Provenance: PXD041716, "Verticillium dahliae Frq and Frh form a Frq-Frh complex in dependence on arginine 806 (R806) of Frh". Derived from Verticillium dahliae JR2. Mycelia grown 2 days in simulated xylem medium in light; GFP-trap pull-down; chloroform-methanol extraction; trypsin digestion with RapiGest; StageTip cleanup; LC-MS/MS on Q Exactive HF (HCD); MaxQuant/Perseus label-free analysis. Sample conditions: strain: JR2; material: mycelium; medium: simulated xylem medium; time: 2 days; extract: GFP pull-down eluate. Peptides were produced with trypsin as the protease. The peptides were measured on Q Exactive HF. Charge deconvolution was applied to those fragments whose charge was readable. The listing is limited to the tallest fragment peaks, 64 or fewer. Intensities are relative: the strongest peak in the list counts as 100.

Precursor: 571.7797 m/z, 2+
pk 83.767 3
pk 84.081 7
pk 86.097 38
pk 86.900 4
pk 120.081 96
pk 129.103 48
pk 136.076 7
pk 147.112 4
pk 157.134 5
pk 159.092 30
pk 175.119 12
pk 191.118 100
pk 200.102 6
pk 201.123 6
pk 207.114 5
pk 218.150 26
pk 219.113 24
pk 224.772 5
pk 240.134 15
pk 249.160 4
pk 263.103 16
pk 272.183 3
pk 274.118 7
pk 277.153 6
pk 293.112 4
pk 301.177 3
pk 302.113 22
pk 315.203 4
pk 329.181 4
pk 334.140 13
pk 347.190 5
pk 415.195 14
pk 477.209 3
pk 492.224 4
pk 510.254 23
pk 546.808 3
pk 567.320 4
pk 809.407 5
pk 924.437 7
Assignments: 218.150: y2 +KA | 347.190: y3 +E | 510.254: y4 +Y | 809.407: y6 +WI | 924.437: y7 +D | 219.113: b2 +AF | 334.140: b3 +D | 201.123: y2-NH3 | 329.181: y3-H2O | 191.118: a2 | 249.160: internal IY-CO | 263.103: internal FD | 274.118: internal DW-CO | 277.153: internal IY | 293.112: internal YE | 302.113: internal DW | 415.195: internal DWI | 84.081: K-NH3 immonium | 86.097: L/I immonium | 120.081: F immonium | 136.076: Y immonium | 159.092: W immonium
Sequences that fit:
#1 AFDWIYEKA (confidence 99%)
Chemical formula: C56H75N11O15; Error: +0.4 ppm; Matched intensity: 78%; Backbone bonds with an ion: 5 of 8; Residues the ladder does not order: A1-F2, W4-I5, K8-A9